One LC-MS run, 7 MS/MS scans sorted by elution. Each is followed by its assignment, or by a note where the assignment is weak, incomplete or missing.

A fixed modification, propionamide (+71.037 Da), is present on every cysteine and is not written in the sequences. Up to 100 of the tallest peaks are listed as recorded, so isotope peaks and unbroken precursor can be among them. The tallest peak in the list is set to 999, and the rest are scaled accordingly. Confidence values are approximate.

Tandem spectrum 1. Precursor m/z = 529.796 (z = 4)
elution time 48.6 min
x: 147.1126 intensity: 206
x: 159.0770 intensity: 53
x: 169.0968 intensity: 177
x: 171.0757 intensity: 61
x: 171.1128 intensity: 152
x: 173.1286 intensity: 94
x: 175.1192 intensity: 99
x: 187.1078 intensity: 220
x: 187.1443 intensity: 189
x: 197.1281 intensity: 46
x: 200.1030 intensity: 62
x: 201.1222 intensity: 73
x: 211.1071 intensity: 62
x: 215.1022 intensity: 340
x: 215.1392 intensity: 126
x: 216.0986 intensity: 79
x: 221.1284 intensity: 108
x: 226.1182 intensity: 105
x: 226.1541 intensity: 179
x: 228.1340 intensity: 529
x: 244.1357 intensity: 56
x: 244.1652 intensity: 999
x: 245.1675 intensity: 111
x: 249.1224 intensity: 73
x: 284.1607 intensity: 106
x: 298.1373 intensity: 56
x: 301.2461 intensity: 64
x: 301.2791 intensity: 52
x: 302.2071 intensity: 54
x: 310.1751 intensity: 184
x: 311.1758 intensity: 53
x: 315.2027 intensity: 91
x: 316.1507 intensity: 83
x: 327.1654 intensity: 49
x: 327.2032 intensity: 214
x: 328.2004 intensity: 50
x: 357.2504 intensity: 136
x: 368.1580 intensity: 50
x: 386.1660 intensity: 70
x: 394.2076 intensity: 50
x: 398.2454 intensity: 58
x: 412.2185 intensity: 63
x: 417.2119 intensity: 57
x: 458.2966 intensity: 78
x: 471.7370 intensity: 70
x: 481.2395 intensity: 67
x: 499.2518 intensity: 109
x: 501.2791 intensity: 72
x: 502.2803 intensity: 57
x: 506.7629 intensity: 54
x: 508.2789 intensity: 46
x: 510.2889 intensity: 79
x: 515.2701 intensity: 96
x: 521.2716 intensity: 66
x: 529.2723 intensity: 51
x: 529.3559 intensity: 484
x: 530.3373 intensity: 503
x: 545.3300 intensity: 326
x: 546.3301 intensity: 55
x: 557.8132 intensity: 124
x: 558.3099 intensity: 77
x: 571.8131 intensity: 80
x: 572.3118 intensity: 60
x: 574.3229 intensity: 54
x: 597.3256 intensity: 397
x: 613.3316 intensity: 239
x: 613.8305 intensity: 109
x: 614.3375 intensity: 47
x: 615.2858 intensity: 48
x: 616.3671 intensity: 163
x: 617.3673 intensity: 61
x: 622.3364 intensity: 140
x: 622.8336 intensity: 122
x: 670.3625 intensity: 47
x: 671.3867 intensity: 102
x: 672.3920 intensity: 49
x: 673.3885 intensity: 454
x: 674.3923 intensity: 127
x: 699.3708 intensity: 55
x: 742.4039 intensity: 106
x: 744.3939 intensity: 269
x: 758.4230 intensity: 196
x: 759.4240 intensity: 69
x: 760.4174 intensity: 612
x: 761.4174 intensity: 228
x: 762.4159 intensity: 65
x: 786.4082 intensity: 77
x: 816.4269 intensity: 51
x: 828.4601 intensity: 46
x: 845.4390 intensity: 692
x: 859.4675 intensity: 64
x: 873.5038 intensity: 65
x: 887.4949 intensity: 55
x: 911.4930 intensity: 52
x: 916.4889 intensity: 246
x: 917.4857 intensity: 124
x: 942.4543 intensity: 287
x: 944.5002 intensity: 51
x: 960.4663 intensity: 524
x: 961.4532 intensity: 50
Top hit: unassigned

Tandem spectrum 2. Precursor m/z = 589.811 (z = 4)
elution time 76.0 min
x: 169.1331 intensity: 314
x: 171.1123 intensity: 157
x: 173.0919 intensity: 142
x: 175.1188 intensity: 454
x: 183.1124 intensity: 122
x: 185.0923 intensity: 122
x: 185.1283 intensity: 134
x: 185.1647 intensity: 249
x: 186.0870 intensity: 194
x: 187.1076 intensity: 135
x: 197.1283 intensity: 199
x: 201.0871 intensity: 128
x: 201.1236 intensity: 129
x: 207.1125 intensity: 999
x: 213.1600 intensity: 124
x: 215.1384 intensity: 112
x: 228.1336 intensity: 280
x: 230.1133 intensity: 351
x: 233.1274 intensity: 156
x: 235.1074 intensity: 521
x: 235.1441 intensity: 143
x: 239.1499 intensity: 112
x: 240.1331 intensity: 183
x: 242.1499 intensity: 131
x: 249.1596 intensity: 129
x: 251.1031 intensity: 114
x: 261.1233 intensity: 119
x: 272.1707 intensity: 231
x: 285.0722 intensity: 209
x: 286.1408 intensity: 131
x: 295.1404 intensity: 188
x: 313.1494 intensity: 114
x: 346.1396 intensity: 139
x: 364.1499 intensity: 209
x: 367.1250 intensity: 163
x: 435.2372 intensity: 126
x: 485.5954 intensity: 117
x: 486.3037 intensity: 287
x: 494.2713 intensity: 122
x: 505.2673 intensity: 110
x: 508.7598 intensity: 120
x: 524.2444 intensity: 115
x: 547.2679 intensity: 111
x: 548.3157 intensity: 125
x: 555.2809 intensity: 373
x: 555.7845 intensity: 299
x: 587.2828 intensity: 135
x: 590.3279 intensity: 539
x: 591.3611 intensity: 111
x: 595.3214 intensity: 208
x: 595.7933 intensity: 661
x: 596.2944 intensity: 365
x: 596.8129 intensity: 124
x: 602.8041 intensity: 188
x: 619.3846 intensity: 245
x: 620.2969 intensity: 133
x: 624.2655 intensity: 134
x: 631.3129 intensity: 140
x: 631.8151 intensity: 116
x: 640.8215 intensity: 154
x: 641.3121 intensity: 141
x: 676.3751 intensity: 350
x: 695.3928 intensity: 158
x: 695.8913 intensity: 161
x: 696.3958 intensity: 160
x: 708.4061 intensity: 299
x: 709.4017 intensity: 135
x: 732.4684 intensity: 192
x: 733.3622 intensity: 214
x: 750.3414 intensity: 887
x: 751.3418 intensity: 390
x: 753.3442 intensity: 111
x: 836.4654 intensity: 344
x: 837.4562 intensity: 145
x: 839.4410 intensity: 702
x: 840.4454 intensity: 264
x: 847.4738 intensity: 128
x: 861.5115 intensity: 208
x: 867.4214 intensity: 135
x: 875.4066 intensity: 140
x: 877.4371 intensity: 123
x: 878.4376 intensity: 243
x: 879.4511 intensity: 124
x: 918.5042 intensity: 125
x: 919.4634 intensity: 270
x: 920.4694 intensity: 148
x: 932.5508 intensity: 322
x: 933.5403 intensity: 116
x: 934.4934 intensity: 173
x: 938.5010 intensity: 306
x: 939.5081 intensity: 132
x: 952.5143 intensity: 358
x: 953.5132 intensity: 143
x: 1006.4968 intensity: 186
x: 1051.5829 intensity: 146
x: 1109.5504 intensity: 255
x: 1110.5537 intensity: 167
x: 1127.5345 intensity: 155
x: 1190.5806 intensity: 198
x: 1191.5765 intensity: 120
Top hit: K[+14.0157]LVYTIEAYAPSQKPEGERY
ID confidence: 0.80
Close rivals: anything else - 0.20
Peak identities: y4 524.2444; y6 750.3414; y7 878.4376; y8 1006.4968; y9 2+ 547.2679; y10 1190.5806; y10 2+ 595.7933; y11 2+ 631.3129; b5 619.3846; b6 732.4684; b7 861.5115; b8 932.5508; b9 2+ 548.3157; y10-NH3 2+ 587.2828; b3-H2O 2+ 169.1331; internal-PSQ-H2O 295.1404; internal-PSQ 313.1494; internal-EAY-H2O 346.1396; internal-EAY 364.1499; y10 2+ 13C 596.2944; y11 2+ 13C 631.8151; y6 13C 751.3418; y10 13C 1191.5765

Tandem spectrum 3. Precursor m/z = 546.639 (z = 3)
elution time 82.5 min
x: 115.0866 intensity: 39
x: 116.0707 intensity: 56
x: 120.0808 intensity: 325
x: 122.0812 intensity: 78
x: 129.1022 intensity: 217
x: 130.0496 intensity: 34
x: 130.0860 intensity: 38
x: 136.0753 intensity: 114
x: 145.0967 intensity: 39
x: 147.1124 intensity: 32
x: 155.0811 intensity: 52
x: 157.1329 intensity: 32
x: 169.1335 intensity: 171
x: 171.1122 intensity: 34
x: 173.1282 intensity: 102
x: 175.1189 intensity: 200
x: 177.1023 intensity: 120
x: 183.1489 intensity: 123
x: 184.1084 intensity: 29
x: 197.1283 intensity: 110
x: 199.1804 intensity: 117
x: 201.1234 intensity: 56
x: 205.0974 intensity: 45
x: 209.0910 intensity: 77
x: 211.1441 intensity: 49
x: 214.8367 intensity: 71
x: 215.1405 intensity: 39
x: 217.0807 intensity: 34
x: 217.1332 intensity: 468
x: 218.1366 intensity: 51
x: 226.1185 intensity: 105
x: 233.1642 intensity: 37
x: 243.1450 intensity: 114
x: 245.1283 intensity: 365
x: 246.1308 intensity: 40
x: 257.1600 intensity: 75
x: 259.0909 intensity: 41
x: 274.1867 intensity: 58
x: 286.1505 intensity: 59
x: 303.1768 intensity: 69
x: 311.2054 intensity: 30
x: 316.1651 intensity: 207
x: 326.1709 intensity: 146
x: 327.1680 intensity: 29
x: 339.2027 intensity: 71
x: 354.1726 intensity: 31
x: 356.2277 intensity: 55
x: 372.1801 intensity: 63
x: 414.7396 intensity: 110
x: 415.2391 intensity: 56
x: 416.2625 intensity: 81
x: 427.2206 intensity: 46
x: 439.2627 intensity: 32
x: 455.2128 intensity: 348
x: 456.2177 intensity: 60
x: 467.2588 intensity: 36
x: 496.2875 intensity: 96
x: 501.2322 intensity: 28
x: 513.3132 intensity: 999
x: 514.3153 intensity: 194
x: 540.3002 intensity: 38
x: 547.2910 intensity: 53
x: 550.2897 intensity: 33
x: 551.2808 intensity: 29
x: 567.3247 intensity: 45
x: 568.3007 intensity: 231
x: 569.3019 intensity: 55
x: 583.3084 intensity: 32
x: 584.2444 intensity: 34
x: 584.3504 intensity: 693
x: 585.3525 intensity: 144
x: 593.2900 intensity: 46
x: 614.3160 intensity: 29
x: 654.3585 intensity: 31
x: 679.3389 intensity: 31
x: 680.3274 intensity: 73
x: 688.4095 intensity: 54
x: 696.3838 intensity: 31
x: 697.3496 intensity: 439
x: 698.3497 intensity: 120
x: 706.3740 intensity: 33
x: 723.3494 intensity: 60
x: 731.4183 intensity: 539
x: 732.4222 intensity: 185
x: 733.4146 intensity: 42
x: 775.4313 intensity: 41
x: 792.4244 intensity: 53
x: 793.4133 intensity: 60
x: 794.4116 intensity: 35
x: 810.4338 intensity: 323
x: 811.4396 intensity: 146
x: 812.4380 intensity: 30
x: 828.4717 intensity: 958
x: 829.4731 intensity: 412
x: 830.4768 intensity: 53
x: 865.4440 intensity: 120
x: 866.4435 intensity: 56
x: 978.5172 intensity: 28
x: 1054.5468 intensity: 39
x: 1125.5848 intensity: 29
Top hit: no confident match

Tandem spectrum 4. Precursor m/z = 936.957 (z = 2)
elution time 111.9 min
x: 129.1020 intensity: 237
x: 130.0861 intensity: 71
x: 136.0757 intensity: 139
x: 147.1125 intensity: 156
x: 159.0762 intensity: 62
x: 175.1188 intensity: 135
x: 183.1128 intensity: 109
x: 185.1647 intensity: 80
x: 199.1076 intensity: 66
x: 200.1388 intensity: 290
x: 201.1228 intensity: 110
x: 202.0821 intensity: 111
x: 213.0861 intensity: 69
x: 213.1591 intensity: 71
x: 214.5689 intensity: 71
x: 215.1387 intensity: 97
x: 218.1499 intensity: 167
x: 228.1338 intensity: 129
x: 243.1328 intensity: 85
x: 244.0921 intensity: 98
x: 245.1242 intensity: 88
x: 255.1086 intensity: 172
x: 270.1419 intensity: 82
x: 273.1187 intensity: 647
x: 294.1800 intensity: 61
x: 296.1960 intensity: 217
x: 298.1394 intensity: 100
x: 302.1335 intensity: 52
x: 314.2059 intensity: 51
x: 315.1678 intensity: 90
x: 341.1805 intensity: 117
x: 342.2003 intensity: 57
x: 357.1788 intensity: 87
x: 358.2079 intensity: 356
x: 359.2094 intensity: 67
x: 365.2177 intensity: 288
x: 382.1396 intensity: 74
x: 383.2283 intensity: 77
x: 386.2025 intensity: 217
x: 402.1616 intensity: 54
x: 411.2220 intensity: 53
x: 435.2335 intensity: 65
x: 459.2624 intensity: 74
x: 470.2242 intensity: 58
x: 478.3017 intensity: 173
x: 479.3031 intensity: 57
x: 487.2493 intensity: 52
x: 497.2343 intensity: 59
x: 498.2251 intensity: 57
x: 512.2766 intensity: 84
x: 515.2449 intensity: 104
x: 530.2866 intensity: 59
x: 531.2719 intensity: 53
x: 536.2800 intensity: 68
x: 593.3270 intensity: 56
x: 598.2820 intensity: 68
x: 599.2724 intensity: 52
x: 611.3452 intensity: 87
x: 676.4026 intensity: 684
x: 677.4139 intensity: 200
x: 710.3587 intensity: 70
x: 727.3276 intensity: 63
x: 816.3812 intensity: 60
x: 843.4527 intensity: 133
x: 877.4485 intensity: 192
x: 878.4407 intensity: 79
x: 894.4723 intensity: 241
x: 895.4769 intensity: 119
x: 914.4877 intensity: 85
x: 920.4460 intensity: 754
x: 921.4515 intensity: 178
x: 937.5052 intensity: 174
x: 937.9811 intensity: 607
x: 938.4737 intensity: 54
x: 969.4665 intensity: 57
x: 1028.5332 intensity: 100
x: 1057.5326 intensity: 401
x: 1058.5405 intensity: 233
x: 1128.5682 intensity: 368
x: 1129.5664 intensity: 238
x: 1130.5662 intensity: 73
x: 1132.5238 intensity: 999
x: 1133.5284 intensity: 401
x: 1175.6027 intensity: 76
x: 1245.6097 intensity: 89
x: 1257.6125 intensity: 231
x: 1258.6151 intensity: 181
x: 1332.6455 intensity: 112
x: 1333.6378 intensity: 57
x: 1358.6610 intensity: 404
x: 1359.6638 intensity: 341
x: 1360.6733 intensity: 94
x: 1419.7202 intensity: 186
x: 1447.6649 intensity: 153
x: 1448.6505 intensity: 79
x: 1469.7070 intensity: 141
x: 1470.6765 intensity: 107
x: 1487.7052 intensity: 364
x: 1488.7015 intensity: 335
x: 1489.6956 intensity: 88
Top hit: ASNIETEAYW[+31.9898]PTLFAK
ID confidence: 0.90
Formula: C86H125N19O28; Monoisotopic mass: 1871.8941 Da; Intensity explained: 57%
Peak identities: y1 147.1125; y2 218.1499; y3 365.2177; y4 478.3017; y6 676.4026; y7 894.4723; y8 1057.5326; y9 1128.5682; y10 1257.6125; y11 1358.6610; y12 1487.7052; b2 159.0762; b3 273.1187; b4 386.2025; b5 515.2449; y1-H2O 129.1020; y1-NH3 130.0861; y2-H2O 200.1388; y2-NH3 201.1228; y7-NH3 877.4485; y12-NH3 1470.6765; b3-H2O 255.1086; b5-H2O 497.2343; b6-H2O 598.2820; b6-NH3 599.2724; b7-H2O 727.3276; a3 245.1242; a4 358.2079; a5 487.2493; internal-PT 199.1076; internal-SN 202.0821; internal-TL 215.1387; internal-NI 228.1338; internal-IE 243.1328; internal-TEA 302.1335; internal-SNI 315.1678; internal-NIE 357.1788; internal-YW[+31.9898] 382.1396; internal-PTLF 459.2624; imm Y 136.0757; a4 13C 359.2094; y4 13C 479.3031; y7 13C 895.4769; y8 13C 1058.5405; y9 13C 1129.5664; y9 13C2 1130.5662; y10 13C 1258.6151; y11 13C 1359.6638; y11 13C2 1360.6733; y12 13C 1488.7015; y12 13C2 1489.6956

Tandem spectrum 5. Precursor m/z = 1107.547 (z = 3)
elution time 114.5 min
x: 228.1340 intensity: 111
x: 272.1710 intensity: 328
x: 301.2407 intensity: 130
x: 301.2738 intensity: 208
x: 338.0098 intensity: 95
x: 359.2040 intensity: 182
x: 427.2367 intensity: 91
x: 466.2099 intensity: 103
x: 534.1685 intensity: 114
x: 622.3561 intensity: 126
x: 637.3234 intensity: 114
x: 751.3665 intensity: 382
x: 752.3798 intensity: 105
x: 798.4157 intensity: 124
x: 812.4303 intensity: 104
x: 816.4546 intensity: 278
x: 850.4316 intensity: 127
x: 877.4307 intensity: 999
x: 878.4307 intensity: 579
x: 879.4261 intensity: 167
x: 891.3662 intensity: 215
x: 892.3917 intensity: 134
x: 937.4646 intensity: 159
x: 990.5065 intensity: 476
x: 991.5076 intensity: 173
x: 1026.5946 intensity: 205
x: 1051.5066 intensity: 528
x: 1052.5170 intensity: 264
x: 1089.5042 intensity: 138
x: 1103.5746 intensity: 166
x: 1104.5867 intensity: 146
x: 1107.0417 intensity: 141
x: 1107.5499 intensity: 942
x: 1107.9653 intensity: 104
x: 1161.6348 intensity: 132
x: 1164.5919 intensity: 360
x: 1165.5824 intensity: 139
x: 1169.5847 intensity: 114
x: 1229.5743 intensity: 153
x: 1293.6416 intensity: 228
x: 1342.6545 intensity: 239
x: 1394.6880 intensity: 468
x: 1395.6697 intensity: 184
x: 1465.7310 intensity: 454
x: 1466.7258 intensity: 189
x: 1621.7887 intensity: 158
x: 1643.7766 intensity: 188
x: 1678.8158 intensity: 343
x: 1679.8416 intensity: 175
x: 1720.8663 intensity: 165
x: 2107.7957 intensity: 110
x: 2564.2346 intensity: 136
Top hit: no reliable match

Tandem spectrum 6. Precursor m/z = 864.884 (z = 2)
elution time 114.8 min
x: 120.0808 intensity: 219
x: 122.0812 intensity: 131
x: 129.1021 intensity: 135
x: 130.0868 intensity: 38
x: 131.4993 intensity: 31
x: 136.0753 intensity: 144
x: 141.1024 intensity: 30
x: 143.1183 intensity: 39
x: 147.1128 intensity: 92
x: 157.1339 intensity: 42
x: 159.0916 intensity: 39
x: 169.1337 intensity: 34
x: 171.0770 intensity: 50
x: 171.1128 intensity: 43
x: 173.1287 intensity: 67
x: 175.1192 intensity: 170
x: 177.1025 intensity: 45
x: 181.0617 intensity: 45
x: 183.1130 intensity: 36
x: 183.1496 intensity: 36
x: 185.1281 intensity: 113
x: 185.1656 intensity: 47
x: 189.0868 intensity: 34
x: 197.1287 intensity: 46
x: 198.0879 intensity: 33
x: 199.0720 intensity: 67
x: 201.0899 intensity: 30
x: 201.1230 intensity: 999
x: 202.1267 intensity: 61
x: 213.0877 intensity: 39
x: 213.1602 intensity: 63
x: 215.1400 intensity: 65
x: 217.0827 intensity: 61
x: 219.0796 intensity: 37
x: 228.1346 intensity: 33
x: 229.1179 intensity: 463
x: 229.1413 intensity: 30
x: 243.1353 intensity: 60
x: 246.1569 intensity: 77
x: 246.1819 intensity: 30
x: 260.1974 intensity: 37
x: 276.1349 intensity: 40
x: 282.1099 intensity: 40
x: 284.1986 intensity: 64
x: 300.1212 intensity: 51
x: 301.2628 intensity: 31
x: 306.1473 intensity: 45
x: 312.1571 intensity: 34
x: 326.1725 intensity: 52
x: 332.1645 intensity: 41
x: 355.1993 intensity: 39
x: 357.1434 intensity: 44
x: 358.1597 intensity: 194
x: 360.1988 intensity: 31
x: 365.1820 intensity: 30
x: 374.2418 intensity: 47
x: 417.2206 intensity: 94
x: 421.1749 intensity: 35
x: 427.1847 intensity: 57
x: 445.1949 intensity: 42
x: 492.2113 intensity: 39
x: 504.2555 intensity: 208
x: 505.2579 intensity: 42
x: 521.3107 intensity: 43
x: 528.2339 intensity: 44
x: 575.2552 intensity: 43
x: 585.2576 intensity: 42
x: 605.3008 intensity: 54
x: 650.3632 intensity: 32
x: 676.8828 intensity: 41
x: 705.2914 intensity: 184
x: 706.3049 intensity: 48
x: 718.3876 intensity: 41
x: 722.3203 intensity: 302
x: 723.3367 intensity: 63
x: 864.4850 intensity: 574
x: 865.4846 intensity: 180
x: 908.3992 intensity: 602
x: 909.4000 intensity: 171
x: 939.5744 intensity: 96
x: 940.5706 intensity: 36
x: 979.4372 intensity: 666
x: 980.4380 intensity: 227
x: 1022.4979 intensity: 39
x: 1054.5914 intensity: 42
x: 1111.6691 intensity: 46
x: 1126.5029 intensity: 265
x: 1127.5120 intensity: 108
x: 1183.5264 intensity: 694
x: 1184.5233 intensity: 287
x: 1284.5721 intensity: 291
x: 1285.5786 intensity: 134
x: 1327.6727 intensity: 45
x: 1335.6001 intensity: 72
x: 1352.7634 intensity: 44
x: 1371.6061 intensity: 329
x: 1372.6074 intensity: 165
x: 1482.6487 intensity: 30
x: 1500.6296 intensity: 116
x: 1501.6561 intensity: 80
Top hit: DIESTGFAWW[+31.9898]SGNAR
ID confidence: 0.90
Formula: C76H105N21O26; Monoisotopic mass: 1727.7540 Da; Intensity explained: 66%
Peak identities: y1 175.1192; y2 246.1569; y3 360.1988; y4 417.2206; y5 504.2555; y6 722.3203; y7 908.3992; y8 979.4372; y9 1126.5029; y10 1183.5264; y11 1284.5721; y12 1371.6061; b2 229.1179; b3 358.1597; b4 445.1949; y6-NH3 705.2914; y13-H2O 1482.6487; b4-H2O 427.1847; b5-H2O 528.2339; b6-H2O 585.2576; a2 201.1230; internal-ST-H2O 171.0770; internal-ST 189.0868; internal-ES-H2O 199.0720; internal-IE-CO 215.1400; internal-ES 217.0827; internal-IE 243.1353; internal-GFA 276.1349; imm F 120.0808; imm W 159.0916; a2 13C 202.1267; y5 13C 505.2579; y7 13C 909.4000; y8 13C 980.4380; y9 13C 1127.5120; y10 13C 1184.5233; y11 13C 1285.5786; y12 13C 1372.6074

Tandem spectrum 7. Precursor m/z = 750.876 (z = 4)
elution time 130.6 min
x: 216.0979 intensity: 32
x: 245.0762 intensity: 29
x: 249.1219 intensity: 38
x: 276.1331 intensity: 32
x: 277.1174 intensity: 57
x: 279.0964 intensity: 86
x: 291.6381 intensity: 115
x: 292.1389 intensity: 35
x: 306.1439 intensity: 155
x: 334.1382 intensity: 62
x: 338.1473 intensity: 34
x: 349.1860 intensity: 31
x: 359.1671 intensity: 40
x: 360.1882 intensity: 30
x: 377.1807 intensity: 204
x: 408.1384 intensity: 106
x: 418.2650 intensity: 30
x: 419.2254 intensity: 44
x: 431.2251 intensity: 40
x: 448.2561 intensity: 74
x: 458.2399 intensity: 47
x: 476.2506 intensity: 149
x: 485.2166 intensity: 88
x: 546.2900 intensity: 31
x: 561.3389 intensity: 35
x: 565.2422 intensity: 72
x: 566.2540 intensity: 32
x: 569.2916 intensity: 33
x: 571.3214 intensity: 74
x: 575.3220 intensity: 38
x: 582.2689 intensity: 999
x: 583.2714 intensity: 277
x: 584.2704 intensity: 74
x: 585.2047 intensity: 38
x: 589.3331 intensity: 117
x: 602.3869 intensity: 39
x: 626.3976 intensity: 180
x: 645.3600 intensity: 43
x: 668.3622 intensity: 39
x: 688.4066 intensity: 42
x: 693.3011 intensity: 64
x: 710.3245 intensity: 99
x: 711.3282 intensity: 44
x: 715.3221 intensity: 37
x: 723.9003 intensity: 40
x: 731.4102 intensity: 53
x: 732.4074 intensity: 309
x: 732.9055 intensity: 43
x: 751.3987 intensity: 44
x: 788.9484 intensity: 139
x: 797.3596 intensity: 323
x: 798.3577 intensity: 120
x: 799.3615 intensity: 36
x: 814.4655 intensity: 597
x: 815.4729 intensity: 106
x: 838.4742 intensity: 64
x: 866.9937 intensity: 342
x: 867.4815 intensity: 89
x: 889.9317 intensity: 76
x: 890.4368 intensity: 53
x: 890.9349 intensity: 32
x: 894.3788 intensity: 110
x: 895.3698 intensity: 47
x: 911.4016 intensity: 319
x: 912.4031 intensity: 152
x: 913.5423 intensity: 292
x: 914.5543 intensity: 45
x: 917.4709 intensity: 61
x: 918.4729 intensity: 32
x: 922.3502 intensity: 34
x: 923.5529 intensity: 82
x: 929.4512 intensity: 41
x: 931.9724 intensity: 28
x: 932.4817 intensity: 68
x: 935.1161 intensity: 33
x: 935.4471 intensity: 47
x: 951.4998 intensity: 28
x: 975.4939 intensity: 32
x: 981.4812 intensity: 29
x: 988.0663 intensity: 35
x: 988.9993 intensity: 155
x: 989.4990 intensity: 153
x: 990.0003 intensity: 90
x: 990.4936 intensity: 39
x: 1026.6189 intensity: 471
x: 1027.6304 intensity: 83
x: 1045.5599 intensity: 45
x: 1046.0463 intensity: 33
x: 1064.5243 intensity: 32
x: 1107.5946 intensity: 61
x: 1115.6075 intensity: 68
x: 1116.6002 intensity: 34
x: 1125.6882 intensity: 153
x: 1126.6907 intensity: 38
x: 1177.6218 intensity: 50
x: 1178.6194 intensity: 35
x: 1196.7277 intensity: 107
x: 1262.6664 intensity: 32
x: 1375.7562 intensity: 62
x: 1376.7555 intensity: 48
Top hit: VVFEGLKGGLDFLKDDENINSQPFM[+31.9898]R
ID confidence: 0.85
Close rivals: anything else - 0.15
Formula: C133H206N34O43S; Monoisotopic mass: 2999.4699 Da; Intensity explained: 38%
Peak identities: y2 338.1473; y3 485.2166; y4 582.2689; y4 2+ 291.6381; y5 710.3245; y6 797.3596; y7 911.4016; b6 645.3600; b11 1115.6075; b12 1262.6664; b13 1375.7562; b17 2+ 931.9724; b18 2+ 988.9993; y4-NH3 565.2422; y5-NH3 693.3011; y7-NH3 894.3788; internal-FEG 334.1382; y4 2+ 13C 292.1389; y4 13C 583.2714; y4 13C2 584.2704; y5 13C 711.3282; y6 13C 798.3577; y6 13C2 799.3615; y7 13C 912.4031; b18 2+ 13C 989.4990; b18 2+ 13C2 990.0003; b18 2+ 13C3 990.4936; b13 13C 1376.7555

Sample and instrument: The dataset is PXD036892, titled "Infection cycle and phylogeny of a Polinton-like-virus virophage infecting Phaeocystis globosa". Viral lysates: SDS lysis, SDS-PAGE and in-gel trypsin digestion, 60 min gradient. Cells: SDS lysis, bead beating and sonication, S-Trap in-solution trypsin digestion, 120 min gradient. Nano-LC-MS/MS on Q Exactive Plus or HF, positive mode, data-dependent HCD. The sample: method: Q Exactive HF. Peptides were produced with trypsin as the protease. Fragmentation mode: HCD.